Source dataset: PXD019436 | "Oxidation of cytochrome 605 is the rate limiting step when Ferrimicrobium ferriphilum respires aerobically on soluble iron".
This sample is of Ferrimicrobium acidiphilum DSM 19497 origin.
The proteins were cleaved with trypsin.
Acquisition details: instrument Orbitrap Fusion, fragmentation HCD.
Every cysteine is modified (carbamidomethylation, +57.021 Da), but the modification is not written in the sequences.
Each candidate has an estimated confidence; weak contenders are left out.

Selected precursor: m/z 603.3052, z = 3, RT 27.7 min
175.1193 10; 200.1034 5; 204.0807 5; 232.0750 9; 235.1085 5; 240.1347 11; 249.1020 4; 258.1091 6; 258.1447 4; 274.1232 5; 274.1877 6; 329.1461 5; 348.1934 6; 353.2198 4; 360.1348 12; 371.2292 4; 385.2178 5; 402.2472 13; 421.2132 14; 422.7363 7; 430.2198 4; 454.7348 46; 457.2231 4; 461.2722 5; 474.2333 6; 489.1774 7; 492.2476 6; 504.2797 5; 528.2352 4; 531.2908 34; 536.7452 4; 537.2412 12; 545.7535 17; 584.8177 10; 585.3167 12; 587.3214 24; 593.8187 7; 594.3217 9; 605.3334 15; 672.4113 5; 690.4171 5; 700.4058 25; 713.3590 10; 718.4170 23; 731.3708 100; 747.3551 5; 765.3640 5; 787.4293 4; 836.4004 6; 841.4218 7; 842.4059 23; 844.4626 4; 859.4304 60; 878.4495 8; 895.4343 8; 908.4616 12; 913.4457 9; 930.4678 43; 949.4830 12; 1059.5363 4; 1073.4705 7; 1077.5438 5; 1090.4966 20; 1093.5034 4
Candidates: {"EKYALICAQEAEQVR": "99%"}
Chemical formula: C77H126N22O26S
Precursor mass error: +0.2 ppm
Share of listed intensity explained: 79%
Bond coverage: 12 of 14
Organism: Ferrimicrobium acidiphilum
Precursor neutral mass: 1806.894 Da
Order not shown by the fragments: E1-K2, E10-A11
Peaks accounted for: y1 175.1193; y2 274.1877; y3 402.2472; y4 531.2908; y6 731.3708; y7 859.4304; y7(2+) 430.2198; y8 930.4678; y9 1090.4966; y9(2+) 545.7535; b2 258.1447; b3 421.2132; b4 492.2476; b5 605.3334; b6 718.4170; b7 878.4495; b8 949.4830; b9 1077.5438; y3-NH3 385.2178; y6-H2O 713.3590; y7-H2O 841.4218; y7-NH3 842.4059; y8-NH3 913.4457; y8-NH3(2+) 457.2231; y9-NH3 1073.4705; y9-H2O(2+) 536.7452; y9-NH3(2+) 537.2412; b2-H2O 240.1347; b4-H2O 474.2333; b5-H2O 587.3214; b6-H2O 700.4058; b9-H2O 1059.5363; a6 690.4171; internal-AQ 200.1034; internal-CA-CO 204.0807; internal-CA 232.0750; internal-YA 235.1085; internal-QE 258.1091; internal-IC 274.1232; internal-AQE 329.1461; internal-YAL 348.1934; internal-CAQ 360.1348; internal-CAQE 489.1774